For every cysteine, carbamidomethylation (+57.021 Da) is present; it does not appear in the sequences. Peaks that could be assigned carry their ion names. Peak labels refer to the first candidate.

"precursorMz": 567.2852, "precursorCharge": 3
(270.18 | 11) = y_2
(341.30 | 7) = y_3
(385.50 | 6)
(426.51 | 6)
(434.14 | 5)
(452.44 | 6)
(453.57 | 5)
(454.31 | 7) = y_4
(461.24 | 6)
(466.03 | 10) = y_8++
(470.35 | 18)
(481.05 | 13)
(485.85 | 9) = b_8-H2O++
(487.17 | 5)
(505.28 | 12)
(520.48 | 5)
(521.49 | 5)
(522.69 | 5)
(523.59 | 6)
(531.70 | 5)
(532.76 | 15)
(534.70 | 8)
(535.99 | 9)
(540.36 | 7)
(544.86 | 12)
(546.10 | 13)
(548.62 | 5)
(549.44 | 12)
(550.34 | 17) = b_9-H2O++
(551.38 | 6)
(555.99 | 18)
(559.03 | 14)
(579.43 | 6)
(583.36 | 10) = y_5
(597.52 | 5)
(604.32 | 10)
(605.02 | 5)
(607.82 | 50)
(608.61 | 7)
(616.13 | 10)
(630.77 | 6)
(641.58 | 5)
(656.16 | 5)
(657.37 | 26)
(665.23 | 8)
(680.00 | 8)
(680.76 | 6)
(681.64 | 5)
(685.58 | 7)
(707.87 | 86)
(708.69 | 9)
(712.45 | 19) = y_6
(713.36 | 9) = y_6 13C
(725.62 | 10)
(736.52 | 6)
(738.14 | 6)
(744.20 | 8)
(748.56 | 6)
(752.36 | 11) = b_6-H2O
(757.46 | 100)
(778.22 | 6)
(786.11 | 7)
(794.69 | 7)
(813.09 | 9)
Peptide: IK(+8)DIYESMEEIADK(+8) (confidence 50%)
Measured neutral mass: 1698.834 Da

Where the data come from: Biological source: Staphylococcus aureus subsp. aureus str. Newman. Digested with trypsin. Precursors were fragmented using CID. Fragment m/z values are accurate only to about 0.5.